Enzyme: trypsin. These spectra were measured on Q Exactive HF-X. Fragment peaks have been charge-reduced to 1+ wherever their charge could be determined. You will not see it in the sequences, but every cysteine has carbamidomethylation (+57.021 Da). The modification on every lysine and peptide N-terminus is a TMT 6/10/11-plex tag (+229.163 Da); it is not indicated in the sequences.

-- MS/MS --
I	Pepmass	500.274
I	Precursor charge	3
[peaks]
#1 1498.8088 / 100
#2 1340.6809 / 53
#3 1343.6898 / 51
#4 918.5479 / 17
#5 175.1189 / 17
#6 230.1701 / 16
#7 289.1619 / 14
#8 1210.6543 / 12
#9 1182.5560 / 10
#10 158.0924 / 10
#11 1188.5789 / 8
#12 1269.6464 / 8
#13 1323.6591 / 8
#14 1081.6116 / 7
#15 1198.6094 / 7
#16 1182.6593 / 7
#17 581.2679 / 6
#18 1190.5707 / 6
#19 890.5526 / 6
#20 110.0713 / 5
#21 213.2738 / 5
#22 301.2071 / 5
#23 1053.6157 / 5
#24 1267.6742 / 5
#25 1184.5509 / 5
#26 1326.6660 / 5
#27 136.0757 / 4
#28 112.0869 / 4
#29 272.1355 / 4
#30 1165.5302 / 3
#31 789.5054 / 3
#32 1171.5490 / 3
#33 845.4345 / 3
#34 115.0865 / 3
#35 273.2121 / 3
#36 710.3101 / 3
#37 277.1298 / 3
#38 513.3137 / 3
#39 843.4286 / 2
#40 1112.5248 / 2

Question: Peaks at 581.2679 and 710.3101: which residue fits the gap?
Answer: The spacing of 129.0422 matches glutamate (E), whose residue mass is 129.0426.

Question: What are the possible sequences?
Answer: AMKEYEGGR
Conf.: 0.99

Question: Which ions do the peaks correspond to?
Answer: precursor (1498.8088) | b4 (918.5479) | y1 (175.1189) | whole tag (230.1701) | y3 (289.1619) | b6 (1210.6543) | y1-NH3 (158.0924) | b5 (1081.6116) | y8 (1198.6094) | a6 (1182.6593) | y5 (581.2679) | a4 (890.5526) | b1 (301.2071) | a5 (1053.6157) | b7 (1267.6742) | Imm-Y (136.0757) | Imm-R-NH3 (112.0869) | y3-NH3 (272.1355) | b3 (789.5054) | a1 (273.2121) | y6 (710.3101)

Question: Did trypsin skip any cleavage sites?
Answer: Cleavage was missed after K3, for a total of 1.

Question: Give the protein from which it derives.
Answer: FACT complex subunit SSRP1 (SSRP1, Q08945), residues 610 to 618.

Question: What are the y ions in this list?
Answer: y1, y3, y5, y6 and y8.